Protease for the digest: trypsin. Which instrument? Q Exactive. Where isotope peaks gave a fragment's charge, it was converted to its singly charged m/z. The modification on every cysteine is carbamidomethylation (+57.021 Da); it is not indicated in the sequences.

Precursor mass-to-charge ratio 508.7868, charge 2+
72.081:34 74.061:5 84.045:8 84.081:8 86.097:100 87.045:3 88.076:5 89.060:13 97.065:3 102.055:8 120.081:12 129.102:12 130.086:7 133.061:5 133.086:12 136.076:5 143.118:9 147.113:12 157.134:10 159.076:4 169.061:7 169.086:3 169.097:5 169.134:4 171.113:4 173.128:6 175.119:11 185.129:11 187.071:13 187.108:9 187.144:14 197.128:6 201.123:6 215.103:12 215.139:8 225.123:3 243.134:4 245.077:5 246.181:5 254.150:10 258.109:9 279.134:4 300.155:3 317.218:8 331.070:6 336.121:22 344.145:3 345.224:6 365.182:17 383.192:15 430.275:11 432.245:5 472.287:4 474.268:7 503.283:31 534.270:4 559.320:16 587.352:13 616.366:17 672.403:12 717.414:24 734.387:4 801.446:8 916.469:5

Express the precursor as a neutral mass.
1015.559 Da, i.e. (m/z − 1.00728) × 2.

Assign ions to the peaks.
147.113 (y1), 246.181 (y2), 317.218 (y3), 432.245 (y4), 503.283 (y5), 616.366 (y6), 717.414 (y7), 187.071 (b2), 300.155 (b3), 129.102 (y1-H2O), 130.086 (y1-NH3), 169.061 (b2-H2O), 383.192 (b4-H2O), 102.055 (a1), 159.076 (a2), 143.118 (int GI-CO), 157.134 (int IA-CO), 171.113 (int GI), 185.129 (int IA), 187.144 (int IT-CO), 197.128 (int IT-H2O), 215.139 (int IT), 258.109 (int ADA), 72.081 (Imm-V), 74.061 (Imm-T), 84.045 (Imm-E-H2O), 84.081 (Imm-K-NH3), 86.097 (Imm-L/I)

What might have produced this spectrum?
EGITIADAVK
Reliability: very high
Also possible: none